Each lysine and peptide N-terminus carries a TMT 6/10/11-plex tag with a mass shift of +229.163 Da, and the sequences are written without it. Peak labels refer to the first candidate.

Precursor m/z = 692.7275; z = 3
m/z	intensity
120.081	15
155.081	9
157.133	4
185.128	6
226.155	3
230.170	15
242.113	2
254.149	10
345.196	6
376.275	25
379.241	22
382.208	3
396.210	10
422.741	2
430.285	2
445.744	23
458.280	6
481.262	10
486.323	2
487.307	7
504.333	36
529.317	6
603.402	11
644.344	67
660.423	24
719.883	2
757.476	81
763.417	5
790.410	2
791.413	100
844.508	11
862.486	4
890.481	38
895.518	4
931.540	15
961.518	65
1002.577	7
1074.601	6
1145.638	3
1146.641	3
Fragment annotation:
  376.275 y1
  504.333 y2
  603.402 y3
  660.423 y4
  757.476 y5
  379.241 y5^2
  844.508 y6
  931.540 y7
  1002.577 y8
  345.196 b1
  458.280 b2
  529.317 b3
  644.344 b4
  791.413 b5
  890.481 b6
  961.518 b7
  1074.601 b8
  1145.638 b9
  486.323 y2-18
  487.307 y2-17
  430.285 a2
  763.417 a5
  862.486 a6
  155.081 internal PG
  157.133 internal IA-28
  185.128 internal IA
  242.113 internal SPG
  254.149 internal PGV
  382.208 internal PGVQ
  120.081 imm(F)
  230.170 whole tag
  1146.641 b9 13C
Possible peptides:
#1 DIADFVALASSPGVQK | 99%
Modifications: only the fixed ones
Chemical formula: C88[13C]8H156N20[15N]2O28
Calculated monoisotopic mass: 2075.1669 Da
Precursor mass error: -3.0 ppm
Bond coverage: 15 of 15
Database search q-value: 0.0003
Protein: Enoyl-CoA delta isomerase 1, mitochondrial (Dmel\CG4594, Q9VL67)
Location: 250-265
Observed mass: 2075.161 Da
Stretches of unproven order: none

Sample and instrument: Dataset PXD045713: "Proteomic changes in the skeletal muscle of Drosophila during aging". The sample was obtained from Drosophila melanogaster. Experimental condition: run type: fraction series; strain: w1118; material: thorax (skeletal muscle), male; mixed conditions: age 1 week and 8 weeks; fraction: 4. The sample was digested using trypsin. Recorded with HCD fragmentation (instrument: Orbitrap Fusion).